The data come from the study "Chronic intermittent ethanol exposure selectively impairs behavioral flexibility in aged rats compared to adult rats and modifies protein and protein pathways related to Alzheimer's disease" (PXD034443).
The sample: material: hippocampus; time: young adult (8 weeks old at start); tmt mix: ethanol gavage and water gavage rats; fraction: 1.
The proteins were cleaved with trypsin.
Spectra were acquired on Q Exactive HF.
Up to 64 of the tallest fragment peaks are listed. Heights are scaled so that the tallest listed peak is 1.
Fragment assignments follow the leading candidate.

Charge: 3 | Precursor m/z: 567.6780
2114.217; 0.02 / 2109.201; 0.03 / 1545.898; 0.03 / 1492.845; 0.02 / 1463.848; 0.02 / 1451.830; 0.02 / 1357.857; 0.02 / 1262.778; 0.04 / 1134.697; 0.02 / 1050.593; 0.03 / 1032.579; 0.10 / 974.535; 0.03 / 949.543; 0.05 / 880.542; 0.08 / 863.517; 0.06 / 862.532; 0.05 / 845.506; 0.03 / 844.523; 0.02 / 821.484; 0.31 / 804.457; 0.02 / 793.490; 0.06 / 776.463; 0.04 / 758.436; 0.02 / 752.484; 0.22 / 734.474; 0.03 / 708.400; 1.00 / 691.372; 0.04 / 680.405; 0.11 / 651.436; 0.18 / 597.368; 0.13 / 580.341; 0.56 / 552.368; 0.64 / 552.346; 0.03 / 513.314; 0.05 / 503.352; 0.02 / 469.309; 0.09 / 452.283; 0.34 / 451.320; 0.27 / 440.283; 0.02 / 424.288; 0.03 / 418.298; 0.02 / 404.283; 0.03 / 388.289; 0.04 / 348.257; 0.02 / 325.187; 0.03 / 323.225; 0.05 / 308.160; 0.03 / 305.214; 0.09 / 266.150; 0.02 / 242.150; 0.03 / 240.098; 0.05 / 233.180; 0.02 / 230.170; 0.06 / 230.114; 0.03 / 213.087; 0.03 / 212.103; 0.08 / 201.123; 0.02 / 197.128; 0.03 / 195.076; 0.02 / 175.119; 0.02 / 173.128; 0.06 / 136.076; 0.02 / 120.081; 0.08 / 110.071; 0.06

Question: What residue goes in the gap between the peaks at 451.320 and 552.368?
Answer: Peak-to-peak difference 101.048; matches threonine (T), residue mass 101.048.

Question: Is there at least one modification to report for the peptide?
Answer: Yes. What should be reported: a TMTpro tag on the N-terminus and a TMTpro tag on K9.

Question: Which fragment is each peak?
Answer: 451.320 -> y1 +K[+304.2071], 552.368 -> y2 +T, 651.436 -> y3 +V, 752.484 -> y4 +T, 880.542 -> y5 +Q, 452.283 -> b1 +[+304.2071]-F, 580.341 -> b2 +Q, 708.400 -> b3 +Q, 821.484 -> b4 +I, 949.543 -> b5 +Q, 1050.593 -> b6 +T, 734.474 -> y4-H2O, 862.532 -> y5-H2O, 863.517 -> y5-NH3, 691.372 -> b3-NH3, 804.457 -> b4-NH3, 1032.579 -> b6-H2O, 424.288 -> a1, 552.346 -> a2, 680.405 -> a3, 793.490 -> a4, 173.128 -> internal-TV-CO, 201.123 -> internal-TV, 212.103 -> internal-QT-H2O, 230.114 -> internal-QT, 242.150 -> internal-QI, 120.081 -> imm. F, 305.214 -> tag ion

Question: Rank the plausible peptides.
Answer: {"[+304.2071]-FQQIQTVTK[+304.2071]": 0.99}

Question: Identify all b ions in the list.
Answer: b1, b2, b3, b4, b5 and b6.

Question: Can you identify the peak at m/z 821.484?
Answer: Peak at m/z 821.484, assigned b4: the first 4 residues (FQQI), charge 1+.

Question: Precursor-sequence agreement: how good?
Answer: Calc. m/z 567.6779, error +0.2 ppm.

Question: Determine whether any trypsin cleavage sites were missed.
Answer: None present.